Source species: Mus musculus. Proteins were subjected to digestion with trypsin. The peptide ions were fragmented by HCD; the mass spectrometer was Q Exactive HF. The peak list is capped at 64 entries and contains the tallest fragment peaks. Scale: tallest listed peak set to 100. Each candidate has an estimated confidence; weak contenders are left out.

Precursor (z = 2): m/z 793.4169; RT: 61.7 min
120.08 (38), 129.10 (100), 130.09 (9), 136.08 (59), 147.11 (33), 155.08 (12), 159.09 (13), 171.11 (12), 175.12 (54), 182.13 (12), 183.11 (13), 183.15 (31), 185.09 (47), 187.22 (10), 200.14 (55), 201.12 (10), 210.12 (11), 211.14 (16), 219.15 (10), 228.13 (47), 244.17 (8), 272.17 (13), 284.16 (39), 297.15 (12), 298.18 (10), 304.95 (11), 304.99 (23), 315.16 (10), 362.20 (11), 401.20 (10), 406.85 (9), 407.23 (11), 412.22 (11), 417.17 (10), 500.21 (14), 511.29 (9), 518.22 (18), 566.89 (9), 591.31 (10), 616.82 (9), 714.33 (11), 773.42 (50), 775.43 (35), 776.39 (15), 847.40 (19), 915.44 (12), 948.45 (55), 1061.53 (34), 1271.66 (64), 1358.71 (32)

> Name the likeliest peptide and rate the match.
1. QVSPLLTSQSWSPR, secure, 99%

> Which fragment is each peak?
159.09 [imm(W)], 175.12 [y1], 200.14 [a2], 210.12 [b2-H2O], 228.13 [b2], 272.17 [y2], 284.16 [VSP internal], 297.15 [b3-H2O], 298.18 [SPL internal], 315.16 [b3], 412.22 [b4], 847.40 [y7], 948.45 [y8], 1061.53 [y9], 1271.66 [y11], 1358.71 [y12]

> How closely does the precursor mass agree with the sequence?
Compared with the calculated m/z (793.4203), the error amounts to -4.3 ppm.

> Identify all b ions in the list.
b2, b3 and b4.

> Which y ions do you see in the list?
y1, y2, y7, y8, y9, y11 and y12.

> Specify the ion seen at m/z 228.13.
The signal at m/z 228.13 corresponds to b2, namely the first 2 residues (QV), charge 1+.